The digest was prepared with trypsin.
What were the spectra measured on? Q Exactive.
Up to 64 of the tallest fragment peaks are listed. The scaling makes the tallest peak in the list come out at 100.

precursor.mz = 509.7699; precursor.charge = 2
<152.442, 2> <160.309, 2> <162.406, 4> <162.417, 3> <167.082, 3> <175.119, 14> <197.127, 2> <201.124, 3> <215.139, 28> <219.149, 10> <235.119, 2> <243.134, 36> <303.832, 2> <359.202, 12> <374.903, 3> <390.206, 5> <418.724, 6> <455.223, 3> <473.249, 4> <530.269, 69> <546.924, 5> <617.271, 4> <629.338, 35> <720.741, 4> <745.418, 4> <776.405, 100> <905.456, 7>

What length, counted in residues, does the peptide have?
9 amino acid residues.

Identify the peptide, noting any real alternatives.
LEFVGNPSR
Estimated probability: 0.99
Other contenders: -

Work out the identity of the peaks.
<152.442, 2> [unknown] <160.309, 2> [unknown] <162.406, 4> [unknown] <162.417, 3> [unknown] <167.082, 3> [unknown] <175.119, 14> [y1+] <197.127, 2> [unknown] <201.124, 3> [unknown] <215.139, 28> [a2+] <219.149, 10> [unknown] <235.119, 2> [unknown] <243.134, 36> [b2+] <303.832, 2> [unknown] <359.202, 12> [y3+] <374.903, 3> [unknown] <390.206, 5> [b3+] <418.724, 6> [unknown] <455.223, 3> [unknown] <473.249, 4> [y4+] <530.269, 69> [y5+] <546.924, 5> [unknown] <617.271, 4> [unknown] <629.338, 35> [y6+] <720.741, 4> [unknown] <745.418, 4> [unknown] <776.405, 100> [y7+] <905.456, 7> [y8+]